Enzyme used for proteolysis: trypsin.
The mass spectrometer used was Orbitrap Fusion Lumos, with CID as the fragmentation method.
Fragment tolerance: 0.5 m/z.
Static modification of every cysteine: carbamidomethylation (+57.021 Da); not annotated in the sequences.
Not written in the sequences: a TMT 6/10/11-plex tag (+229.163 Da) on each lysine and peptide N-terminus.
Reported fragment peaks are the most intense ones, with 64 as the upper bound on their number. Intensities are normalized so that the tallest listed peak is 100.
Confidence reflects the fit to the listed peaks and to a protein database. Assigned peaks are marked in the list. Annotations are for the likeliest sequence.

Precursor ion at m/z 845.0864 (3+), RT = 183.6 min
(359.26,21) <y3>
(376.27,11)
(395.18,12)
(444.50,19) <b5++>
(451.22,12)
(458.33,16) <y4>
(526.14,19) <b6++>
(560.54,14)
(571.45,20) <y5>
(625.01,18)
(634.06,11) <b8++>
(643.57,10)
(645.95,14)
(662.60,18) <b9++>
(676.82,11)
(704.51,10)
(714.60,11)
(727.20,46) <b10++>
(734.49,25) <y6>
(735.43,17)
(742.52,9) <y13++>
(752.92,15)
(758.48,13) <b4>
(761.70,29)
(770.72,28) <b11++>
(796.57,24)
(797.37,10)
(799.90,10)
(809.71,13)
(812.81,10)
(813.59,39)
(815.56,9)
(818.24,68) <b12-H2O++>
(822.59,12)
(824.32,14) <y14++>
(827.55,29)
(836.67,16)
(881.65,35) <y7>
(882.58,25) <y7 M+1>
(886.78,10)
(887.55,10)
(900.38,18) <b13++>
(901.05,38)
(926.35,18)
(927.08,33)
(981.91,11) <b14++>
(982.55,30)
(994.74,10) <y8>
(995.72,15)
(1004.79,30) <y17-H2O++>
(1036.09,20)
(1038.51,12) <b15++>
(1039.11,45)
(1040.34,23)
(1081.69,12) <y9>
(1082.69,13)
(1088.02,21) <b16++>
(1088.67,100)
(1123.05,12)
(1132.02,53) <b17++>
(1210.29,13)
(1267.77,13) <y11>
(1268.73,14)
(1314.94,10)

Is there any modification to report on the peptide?
None to report.

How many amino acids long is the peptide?
19 amino acid residues.

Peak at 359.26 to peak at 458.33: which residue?
The match is valine (V): gap 99.07, residue mass 99.07.

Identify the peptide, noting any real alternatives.
DYHLEYSEGESLFYIVSPR
Chance of being right: 99%

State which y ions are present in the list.
y3, y4, y5, y6, y7, y8, y9, y11, y13 and y14.

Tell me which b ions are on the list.
b4, b5, b6, b8, b9, b10, b11, b13, b14, b15, b16 and b17.

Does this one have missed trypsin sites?
No site was missed.

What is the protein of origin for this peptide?
Vacuolar protein sorting-associated protein 41 homolog (VPS41, P49754), residues 334 to 352.